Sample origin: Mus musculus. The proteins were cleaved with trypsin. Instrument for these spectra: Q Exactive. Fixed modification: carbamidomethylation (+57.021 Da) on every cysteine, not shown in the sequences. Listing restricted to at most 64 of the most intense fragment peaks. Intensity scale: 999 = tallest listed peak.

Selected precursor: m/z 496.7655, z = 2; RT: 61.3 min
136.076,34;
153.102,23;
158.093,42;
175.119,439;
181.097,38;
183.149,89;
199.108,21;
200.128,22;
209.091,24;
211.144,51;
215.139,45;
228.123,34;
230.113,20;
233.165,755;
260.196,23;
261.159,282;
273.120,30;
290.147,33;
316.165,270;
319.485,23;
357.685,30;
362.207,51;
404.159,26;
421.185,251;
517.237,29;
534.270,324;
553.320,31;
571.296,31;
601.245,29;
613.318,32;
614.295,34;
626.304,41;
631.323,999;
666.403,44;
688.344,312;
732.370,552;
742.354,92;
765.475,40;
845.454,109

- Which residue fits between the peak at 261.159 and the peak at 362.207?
  Observed difference: 101.048. Matching residue: threonine (T). Residue mass: 101.048.

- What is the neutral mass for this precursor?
  Subtract 1.00728 from the m/z and multiply the result by 2: 991.516 Da.

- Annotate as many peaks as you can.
  175.119 is y1 | 290.147 is y2 | 421.185 is y3 | 534.270 is y4 | 631.323 is y5 | 316.165 is y5(2+) | 732.370 is y6 | 845.454 is y7 | 261.159 is b2 | 362.207 is b3 | 158.093 is y1-17 | 273.120 is y2-17 | 404.159 is y3-17 | 613.318 is y5-18 | 614.295 is y5-17 | 357.685 is y6-18(2+) | 233.165 is a2 | 181.097 is internal TP-18 | 183.149 is internal PL-28 | 199.108 is internal TP | 211.144 is internal PL | 215.139 is internal LT

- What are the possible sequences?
  FLTPLMDR, 99%

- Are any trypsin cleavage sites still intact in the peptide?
  Zero.

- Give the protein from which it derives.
  Myosin-binding protein C, fast-type (Mybpc2, Q5XKE0), residues 1045 to 1052.

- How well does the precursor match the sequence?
  The error is +0.4 ppm relative to the theoretical m/z of 496.7653.